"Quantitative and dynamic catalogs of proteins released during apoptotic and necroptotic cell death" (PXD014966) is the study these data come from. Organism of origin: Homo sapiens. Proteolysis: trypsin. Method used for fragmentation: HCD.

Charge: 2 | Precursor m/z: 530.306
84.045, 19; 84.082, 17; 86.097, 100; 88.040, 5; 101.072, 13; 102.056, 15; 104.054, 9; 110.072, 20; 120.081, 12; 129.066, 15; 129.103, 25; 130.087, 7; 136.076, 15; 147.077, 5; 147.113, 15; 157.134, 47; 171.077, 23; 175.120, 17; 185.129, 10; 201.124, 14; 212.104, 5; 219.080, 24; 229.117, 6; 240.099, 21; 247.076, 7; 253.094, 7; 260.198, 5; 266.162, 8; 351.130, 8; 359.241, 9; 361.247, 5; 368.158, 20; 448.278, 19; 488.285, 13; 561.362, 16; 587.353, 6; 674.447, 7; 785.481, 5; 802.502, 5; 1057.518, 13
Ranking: {"EQQLLSTLK": 0.99}
Mods: none | Elemental formula: C46H82N12O16 | Protein match: Chromosome-associated kinesin KIF4A (KIF4A, O95239) | Residues: 956-964 | Organism: Homo sapiens
Ions assigned:
147.113 → y1
260.198 → y2
361.247 → y3
448.278 → y4
561.362 → y5
674.447 → y6
802.502 → y7
129.103 → y1-H2O
130.087 → y1-NH3
785.481 → y7-NH3
240.099 → b2-H2O
368.158 → b3-H2O
102.056 → a1
84.045 → imm(E-H2O)
84.082 → imm(K-NH3)
86.097 → imm(L/I)
101.072 → imm(Q)
Likely interfering peptide: ALDMSYDHKPEDEVELAR (4+, m/z 530.25): y1 175.120, b2 185.129, y3 359.241, y4 488.285, y5 587.353, y9 1057.518